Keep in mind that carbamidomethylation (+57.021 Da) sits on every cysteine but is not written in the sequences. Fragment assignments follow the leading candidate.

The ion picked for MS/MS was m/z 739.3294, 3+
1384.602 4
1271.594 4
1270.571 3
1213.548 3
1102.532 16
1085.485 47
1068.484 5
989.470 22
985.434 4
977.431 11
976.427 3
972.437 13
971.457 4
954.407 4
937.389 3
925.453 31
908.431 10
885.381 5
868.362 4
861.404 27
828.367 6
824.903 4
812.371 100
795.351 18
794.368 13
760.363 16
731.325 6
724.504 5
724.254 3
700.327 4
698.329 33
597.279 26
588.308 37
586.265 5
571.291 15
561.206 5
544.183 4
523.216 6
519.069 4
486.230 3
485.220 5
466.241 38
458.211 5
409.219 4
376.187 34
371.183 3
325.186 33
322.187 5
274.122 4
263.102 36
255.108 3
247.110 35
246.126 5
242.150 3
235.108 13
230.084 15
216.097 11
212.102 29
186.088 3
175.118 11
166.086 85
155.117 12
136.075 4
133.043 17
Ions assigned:
133.043 imm. C(cam)
175.118 y1
186.088 int GQ
212.102 int PN
216.097 int TN
235.108 int SF
246.126 int LC-CO
247.110 b2
274.122 int LC
322.187 y2
325.186 int PNL
409.219 y3
458.211 b4
466.241 y4
485.220 int PNLC
571.291 b5
586.265 int PNLCT
597.279 y5
698.329 y6
731.325 b6
794.368 y7-H2O
795.351 y7-NH3
812.371 y7
908.431 y8-NH3
925.453 y8
976.427 y17-H2O 2+
985.434 y17 2+
1085.485 y9
1213.548 y10
1270.571 y11
1384.602 y12
Suggested sequence: VM[+15.9949]PNLCTNGQCINTMGSFR (firm, 99%)
Molecular formula: C89H146N28O30S4
Theoretical neutral mass: 2214.9643 Da
Precursor error: +1.0 ppm
Explained intensity: 57%
Bonds covered: 16 of 18
Protein: Fibrillin-2 (FBN2, P35556)
Location: 2455-2473
Measured neutral mass: 2214.966 Da
Order not fixed by the main ion series: V1-M2, P3-N4

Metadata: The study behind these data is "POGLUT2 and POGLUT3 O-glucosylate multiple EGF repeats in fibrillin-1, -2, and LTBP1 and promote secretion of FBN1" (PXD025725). Sampled organism(s): Homo sapiens. Sample conditions: strain: HEK293T; material: recombinant protein purified from conditioned medium; genotype: wild type; protein: FBN2 C-terminal fragment. Protein cleavage by trypsin. Instrument used: Q Exactive. Fragmentation used: HCD.